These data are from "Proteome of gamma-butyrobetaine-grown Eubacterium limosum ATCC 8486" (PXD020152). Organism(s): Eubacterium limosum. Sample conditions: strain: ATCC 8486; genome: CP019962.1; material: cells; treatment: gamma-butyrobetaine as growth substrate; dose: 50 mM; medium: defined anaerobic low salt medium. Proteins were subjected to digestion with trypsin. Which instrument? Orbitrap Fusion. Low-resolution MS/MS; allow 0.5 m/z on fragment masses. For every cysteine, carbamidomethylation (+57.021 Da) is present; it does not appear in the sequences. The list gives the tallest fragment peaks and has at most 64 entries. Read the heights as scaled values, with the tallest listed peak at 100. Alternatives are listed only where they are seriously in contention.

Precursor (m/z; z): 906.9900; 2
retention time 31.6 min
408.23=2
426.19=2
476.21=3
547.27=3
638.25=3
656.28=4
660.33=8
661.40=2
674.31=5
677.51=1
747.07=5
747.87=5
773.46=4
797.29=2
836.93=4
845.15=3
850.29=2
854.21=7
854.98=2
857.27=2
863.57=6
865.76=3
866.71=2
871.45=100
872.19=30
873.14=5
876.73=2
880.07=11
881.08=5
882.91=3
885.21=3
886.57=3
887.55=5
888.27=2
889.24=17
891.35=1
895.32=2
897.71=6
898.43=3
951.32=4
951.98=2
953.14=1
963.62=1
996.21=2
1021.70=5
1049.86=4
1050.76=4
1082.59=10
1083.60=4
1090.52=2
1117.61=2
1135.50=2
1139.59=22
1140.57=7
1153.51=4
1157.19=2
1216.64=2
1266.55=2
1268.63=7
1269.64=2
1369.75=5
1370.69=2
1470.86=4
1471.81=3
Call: EAAATTEGPVLILAGAGSGK
How sure: 0.99
Next best: none
Modifications: none
Monoisotopic mass: 1811.9629 Da
Error: +1.4 ppm
Cleavages seen: 10 of 19
From protein: ATP-dependent DNA helicase (pcrA, A0AAC9QUP8)
Taxon: Eubacterium limosum
Neutral mass: 1811.965 Da
Fragment annotation:
- 426.19: b5-H2O
- 476.21: y6
- 547.27: y7
- 656.28: b7-H2O
- 660.33: y8
- 661.40: y8+i
- 674.31: b7
- 773.46: y9
- 886.57: y10
- 1082.59: y12
- 1083.60: y12+i
- 1135.50: b12-H2O
- 1139.59: y13
- 1140.57: y13+i
- 1153.51: b12
- 1268.63: y14
- 1269.64: y14+i
- 1369.75: y15
- 1370.69: y15+i
- 1470.86: y16
- 1471.81: y16+i